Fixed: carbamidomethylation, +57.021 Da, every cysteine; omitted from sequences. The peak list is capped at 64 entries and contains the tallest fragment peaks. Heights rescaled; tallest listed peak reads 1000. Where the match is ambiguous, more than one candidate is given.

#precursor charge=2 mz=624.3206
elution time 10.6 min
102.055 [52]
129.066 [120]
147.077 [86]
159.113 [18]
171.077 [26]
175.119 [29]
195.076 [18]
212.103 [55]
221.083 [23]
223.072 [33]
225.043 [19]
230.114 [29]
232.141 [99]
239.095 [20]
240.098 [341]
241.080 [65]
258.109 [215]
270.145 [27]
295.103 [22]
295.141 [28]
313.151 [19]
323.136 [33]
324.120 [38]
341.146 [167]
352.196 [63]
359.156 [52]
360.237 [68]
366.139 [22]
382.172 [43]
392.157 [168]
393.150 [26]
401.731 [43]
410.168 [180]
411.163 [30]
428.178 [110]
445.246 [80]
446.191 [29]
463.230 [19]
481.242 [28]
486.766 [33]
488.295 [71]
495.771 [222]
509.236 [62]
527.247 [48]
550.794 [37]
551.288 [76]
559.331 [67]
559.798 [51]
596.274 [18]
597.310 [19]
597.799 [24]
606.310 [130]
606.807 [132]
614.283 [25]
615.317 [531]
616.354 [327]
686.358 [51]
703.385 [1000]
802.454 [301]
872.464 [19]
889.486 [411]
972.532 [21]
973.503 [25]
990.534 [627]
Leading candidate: EQTSVSGAQKGR (0.99)
Chemical formula: C49H86N18O20 | Monoisotopic mass: 1246.6266 Da | Precursor error: +0.1 ppm | Bonds covered: 11 of 11 | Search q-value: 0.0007 | Measured neutral mass: 1246.627 Da
Marked peaks: {"102.055": "a1", "129.066": "GA internal", "175.119": "y1", "230.114": "a2", "232.141": "y2", "240.098": "b2-H2O", "241.080": "b2-NH3", "258.109": "b2", "341.146": "b3-H2O", "352.196": "y7(2+)", "359.156": "b3", "360.237": "y3", "401.731": "y8(2+)", "428.178": "b4-H2O", "445.246": "y9(2+)", "446.191": "b4", "486.766": "y10-H2O(2+)", "488.295": "y4", "495.771": "y10(2+)", "527.247": "b5-H2O", "550.794": "y11-H2O(2+)", "551.288": "y11-NH3(2+)", "559.331": "y5", "559.798": "y11(2+)", "614.283": "b6-H2O", "615.317": "prec-H2O(2+)", "616.354": "y6", "686.358": "y7-NH3", "703.385": "y7", "802.454": "y8", "872.464": "y9-NH3", "889.486": "y9", "972.532": "y10-H2O", "973.503": "y10-NH3", "990.534": "y10"}

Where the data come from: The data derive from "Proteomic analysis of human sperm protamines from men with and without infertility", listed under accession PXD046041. The sample originates from Homo sapiens. Recorded for this sample: material: sperm; extract: acid-extracted protamines, gel bands of protamine 1 and 2. Enzyme used for proteolysis: trypsin. Mass spectrometer: Orbitrap Fusion Lumos.